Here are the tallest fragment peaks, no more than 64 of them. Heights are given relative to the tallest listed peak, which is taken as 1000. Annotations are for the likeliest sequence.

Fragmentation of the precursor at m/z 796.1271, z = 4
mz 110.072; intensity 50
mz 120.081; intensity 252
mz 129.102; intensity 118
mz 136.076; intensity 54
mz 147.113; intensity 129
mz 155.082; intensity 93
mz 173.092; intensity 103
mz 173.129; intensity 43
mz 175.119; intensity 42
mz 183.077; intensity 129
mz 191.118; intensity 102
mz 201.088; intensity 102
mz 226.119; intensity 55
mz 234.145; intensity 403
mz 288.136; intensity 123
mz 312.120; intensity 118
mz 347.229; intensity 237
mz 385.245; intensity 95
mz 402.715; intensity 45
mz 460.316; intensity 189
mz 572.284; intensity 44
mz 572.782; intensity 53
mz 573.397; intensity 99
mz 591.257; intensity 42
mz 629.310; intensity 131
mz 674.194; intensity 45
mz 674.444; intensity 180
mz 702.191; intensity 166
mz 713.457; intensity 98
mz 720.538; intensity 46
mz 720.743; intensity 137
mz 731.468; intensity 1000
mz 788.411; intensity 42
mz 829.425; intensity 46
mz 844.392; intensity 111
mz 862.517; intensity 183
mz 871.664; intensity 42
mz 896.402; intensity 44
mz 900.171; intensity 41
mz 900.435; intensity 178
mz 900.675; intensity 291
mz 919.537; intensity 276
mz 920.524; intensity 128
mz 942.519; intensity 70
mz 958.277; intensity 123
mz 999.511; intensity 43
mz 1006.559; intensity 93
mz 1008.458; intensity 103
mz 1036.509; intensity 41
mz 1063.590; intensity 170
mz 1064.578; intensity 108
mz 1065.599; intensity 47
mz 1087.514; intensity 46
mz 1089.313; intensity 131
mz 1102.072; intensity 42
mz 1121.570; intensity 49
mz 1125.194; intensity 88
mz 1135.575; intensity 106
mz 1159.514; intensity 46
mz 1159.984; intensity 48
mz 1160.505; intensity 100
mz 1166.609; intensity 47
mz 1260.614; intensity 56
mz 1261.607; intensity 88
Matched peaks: y1 = 147.113 | y2 = 234.145 | y3 = 347.229 | y4 = 460.316 | y5 = 573.397 | y6 = 674.444 | y7 = 731.468 | y8 = 862.517 | y9 = 919.537 | y10 = 1006.559 | y11 = 1063.590 | b22 2+ = 1160.505 | y1-H2O = 129.102 | y7-H2O = 713.457 | y21-NH3 2+ = 999.511 | internal GTLL = 385.245 | imm H = 110.072 | imm F = 120.081
Match: (+43.01)-ENC(+57.02)DC(+57.02)LQGFQLTHSLGGGTGSGMGTLLISK
Reliability: high, 90%
Calculated monoisotopic mass: 3180.4638 Da | Cleavages seen: 11 of 29 | Source protein: Tubulin beta-3 chain (TUBB3, Q13509) | Position in protein: 125-154 | Protein's organism: Homo sapiens | Residues the ladder does not order: E1-T19

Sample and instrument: Sample organism: Homo sapiens. Fragmentation used: HCD.